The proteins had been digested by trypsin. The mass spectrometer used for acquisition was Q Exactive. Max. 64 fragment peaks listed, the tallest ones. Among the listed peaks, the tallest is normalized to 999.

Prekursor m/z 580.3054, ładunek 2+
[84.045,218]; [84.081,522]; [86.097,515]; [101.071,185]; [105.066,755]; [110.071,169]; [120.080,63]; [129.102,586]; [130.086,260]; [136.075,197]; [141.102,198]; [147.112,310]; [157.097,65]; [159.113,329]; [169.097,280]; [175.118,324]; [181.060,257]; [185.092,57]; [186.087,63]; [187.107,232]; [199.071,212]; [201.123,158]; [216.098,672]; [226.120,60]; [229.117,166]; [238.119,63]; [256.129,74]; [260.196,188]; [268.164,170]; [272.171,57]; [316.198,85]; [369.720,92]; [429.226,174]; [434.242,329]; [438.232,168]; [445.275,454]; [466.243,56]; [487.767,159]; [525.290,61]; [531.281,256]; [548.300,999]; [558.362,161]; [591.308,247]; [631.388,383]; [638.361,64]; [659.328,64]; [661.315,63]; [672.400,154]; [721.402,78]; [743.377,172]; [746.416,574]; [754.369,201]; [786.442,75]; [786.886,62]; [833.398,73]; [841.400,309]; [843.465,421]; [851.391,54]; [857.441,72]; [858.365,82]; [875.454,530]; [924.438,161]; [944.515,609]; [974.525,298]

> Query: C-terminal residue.
That is lysine (K).

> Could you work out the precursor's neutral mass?
Mass (neutral) 1158.596 Da, computed as (m/z − 1.00728) × 2.

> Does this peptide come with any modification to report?
Nope.

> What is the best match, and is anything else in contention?
SQTGNNLGQLK (prob. 99%)

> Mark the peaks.
84.05 Imm-Q-NH3; 84.08 Imm-K-NH3; 86.10 Imm-L/I; 101.07 Imm-Q; 129.10 y1-H2O; 130.09 y1-NH3; 147.11 y1; 199.07 b2-NH3; 216.10 b2; 260.20 y2; 445.28 y4; 558.36 y5; 672.40 y6; 786.44 y7; 843.47 y8; 944.52 y9

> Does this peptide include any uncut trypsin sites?
None.